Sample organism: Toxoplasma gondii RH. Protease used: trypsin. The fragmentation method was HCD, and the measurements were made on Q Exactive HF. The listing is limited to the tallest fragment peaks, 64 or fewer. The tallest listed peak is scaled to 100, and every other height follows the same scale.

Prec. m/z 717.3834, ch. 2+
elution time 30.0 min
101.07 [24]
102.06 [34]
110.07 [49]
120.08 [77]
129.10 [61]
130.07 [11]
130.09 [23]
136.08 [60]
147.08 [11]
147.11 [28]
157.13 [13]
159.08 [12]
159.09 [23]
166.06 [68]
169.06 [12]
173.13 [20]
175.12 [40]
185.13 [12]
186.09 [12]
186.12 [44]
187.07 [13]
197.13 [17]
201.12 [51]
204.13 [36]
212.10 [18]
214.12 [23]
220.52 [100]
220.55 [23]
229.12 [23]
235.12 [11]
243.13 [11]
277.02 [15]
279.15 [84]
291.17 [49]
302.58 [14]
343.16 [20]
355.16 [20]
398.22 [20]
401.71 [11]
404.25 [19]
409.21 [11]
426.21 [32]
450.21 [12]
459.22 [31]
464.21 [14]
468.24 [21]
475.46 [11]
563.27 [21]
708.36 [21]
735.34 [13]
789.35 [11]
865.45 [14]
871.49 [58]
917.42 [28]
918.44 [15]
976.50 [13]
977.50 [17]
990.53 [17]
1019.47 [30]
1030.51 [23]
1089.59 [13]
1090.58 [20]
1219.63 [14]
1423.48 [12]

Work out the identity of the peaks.
y1 +K at 147.11, y2 +G at 204.13, y3 +S at 291.17, y4 +I at 404.25, y8 at 871.49, b1 +[Formyl]-H at 166.06, b2 +L at 279.15, b3 +F at 426.21, b4 +H at 563.27, b7 +PEQ at 917.42, b7²⁺ at 459.22, b8 +L at 1030.51, y1-H2O at 129.10, y1-NH3 at 130.09, y2-H2O at 186.12, y9-H2O at 990.53, b7-H2O²⁺ at 450.21, a3 at 398.22, internal-IS-CO at 173.13, internal-IS at 201.12, internal-HP at 235.12, internal-PEQ at 355.16, internal-PEQL at 468.24, Imm-Q at 101.07, Imm-E at 102.06, Imm-H at 110.07, Imm-F at 120.08

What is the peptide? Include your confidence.
[Formyl]-HLFHPEQLISGK
Certainty: 0.85

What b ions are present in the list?
b1, b2, b3, b4, b7 and b8.

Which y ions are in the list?
y1, y2, y3, y4 and y8.

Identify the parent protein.
Tubulin alpha chain (P10873), residues 85 to 96.